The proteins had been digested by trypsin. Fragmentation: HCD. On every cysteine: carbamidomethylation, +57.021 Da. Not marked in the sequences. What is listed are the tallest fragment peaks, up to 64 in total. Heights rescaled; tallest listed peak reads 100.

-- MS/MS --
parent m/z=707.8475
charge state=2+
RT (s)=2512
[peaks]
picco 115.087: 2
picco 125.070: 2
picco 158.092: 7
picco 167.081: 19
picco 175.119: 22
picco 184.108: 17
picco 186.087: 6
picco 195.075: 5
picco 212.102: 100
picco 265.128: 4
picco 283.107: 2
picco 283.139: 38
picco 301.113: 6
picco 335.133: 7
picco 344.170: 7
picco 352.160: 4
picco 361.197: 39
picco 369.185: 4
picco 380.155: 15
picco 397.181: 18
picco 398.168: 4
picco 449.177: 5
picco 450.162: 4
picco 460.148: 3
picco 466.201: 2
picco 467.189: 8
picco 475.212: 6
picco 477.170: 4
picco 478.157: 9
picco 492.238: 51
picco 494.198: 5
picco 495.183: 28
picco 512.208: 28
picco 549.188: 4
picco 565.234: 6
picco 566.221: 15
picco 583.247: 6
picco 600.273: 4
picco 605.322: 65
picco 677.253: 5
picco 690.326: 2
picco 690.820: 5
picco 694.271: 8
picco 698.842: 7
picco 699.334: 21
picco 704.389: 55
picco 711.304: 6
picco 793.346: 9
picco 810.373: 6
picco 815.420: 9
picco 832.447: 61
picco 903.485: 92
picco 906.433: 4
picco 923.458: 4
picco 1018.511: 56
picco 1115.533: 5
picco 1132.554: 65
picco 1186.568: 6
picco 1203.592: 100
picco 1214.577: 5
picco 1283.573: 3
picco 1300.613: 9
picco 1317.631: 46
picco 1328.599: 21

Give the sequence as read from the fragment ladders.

Given a precursor m/z of 707.8475 and a charge of 2+, the neutral mass equals 1413.680 Da.

y series (read from the C-terminus; start 19.018, water plus a proton):
y1 175.119: +156.101 = R
y2 361.197: +186.078 = W
y3 492.238: +131.041 = M
y4 605.322: +113.084 = L/I
y5 704.389: +99.067 = V
y6 832.447: +128.058 = Q
y7 903.485: +71.038 = A
y8 1018.511: +115.026 = D
y9 1132.554: +114.043 = N
y10 1203.592: +71.038 = A
y11 1317.631: +114.039 = N
Intact peptide (MH+) less the final y ion: 97.06 = P

Stepping through the b ions from the N-terminus, beginning from a proton (1.007):
b2 212.102: +211.095 = a gap, perhaps N + P
b3 283.139: +71.037 = A
b4 397.181: +114.042 = N
b5 512.208: +115.027 = D
b6 583.247: +71.039 = A
b7 711.304: +128.057 = Q
b8 810.373: +99.069 = V
b9 923.458: +113.085 = L/I
From the last b ion up to MH+ less water: 473.22 = a gap, left open

The spectrum is assigned to PNANDAQVLMWR, calculated mass 1413.682 Da. Telling L from I takes more than these masses.

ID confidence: 0.99
Peaks accounted for:
y1-NH3+: 158.092
y1+: 175.119
a2+: 184.108
internal-NA: 186.087
b2-NH3+: 195.075
b2+: 212.102
b3-H2O+: 265.128
b3+: 283.139
internal-AND: 301.113
y2-NH3+: 344.170
y2+: 361.197
a4+: 369.185
b4-NH3+: 380.155
b4+: 397.181
y3-NH3+: 475.212
y3+: 492.238
b5-H2O+: 494.198
b5-NH3+: 495.183
b5+: 512.208
b6-H2O+: 565.234
b6-NH3+: 566.221
b6+: 583.247
y4+: 605.322
b7-NH3+: 694.271
p-H2O++: 698.842
p-NH3++: 699.334
y5+: 704.389
b7+: 711.304
b8-NH3+: 793.346
b8+: 810.373
y6-NH3+: 815.420
y6+: 832.447
y7+: 903.485
b9-NH3+: 906.433
b9+: 923.458
y8+: 1018.511
y9-NH3+: 1115.533
y9+: 1132.554
y10-NH3+: 1186.568
y10+: 1203.592
y11-NH3+: 1300.613
y11+: 1317.631